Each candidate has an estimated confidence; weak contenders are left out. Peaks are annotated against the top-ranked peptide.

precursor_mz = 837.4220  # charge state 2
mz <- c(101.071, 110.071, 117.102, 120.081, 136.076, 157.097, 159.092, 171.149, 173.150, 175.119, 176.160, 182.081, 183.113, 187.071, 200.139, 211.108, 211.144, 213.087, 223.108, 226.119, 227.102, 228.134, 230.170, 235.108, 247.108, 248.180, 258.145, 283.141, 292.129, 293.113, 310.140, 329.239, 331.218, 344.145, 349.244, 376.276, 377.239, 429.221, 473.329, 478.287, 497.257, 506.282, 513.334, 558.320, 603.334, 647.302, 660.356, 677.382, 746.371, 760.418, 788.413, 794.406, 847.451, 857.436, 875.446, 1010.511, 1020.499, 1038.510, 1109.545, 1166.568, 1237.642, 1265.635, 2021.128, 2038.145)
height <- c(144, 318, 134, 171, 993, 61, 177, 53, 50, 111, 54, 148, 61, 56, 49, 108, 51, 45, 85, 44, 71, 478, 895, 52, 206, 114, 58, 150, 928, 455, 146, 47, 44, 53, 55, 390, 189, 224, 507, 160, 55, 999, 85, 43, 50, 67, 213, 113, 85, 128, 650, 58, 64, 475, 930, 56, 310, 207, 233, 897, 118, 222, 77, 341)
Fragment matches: 101.071: imm Q; 120.081: imm F; 136.076: imm Y; 157.097: internal-GV; 182.081: y1; 200.139: internal-VQ-CO; 227.102: internal-EP; 228.134: internal-VQ; 230.170: tag ion; 235.108: internal-YA; 283.141: internal-PGQ; 292.129: y2-H2O; 293.113: y2-NH3; 310.140: y2; 349.244: a1; 377.239: b1; 478.287: a2; 506.282: b2; 603.334: b3; 660.356: b4; 760.418: a5; 788.413: b5; 847.451: a6; 857.436: b6-H2O; 875.446: b6; 1010.511: a7; 1020.499: b7-H2O; 1038.510: b7; 1109.545: b8; 1166.568: b9; 1237.642: a10; 1265.635: b10
Call: (tmt)-FEPGQSYAGVVQY
Est. probability: 99%
Formula: C75[13C]4H113N16[15N]O23
Theoretical neutral mass: 1672.8300 Da
Mass error: -0.3 ppm
Organism: Homo sapiens
Measured neutral mass: 1672.829 Da
Stretches of unproven order: none

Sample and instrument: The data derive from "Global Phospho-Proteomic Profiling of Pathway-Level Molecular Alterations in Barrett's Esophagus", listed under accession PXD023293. Taxon: Homo sapiens. The sample: material: esophageal biopsy; multiplexed: Barrett's esophagus, paired adjacent normal and non-Barrett's control biopsies. Protease: trypsin. Spectra from Q Exactive HF-X. Peaks come from MaxQuant's processed lists, in which most multiply charged fragments are given as 1+.